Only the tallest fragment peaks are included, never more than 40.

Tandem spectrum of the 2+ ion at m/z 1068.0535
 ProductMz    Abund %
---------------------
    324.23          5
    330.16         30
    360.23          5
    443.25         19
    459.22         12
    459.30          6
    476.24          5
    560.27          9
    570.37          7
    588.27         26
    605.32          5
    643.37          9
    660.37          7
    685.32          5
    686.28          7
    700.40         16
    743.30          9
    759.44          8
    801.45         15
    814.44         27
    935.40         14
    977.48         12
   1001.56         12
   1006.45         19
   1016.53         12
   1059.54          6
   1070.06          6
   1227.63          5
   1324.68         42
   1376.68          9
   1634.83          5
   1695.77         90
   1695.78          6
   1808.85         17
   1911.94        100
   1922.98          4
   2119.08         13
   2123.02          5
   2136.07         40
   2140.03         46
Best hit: VLFVNSVDMESLTGPQAISK
Posterior probability: 0.90
Mods: none
Monoisotopic mass: 2134.0980 Da
Mass error: -2.6 ppm
Intensity explained: 14%
Cleavages seen: 9 of 19
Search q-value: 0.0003
Protein's organism: Homo sapiens
Precursor neutral mass: 2134.092 Da
Specificity: one end was not made by the enzyme
Stretches of unproven order: V1-L2, N5-S6, D8-E10, S11-L12, P15-K20
Fragment ions: 643.37 is y6, 700.40 is y7, 801.45 is y8, 1001.56 is y10, 1376.68 is y13, 1922.98 is y18, 360.23 is b3, 459.30 is b4, 660.37 is b6, 759.44 is b7, 1059.54 is precursor-NH3 2+

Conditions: This sample is of Homo sapiens origin. For digestion, trypsin was used. The spectra were recorded on timsTOF Pro. These are deconvoluted peaks, so an ion of higher charge, the precursor included, can appear at its 1+ m/z.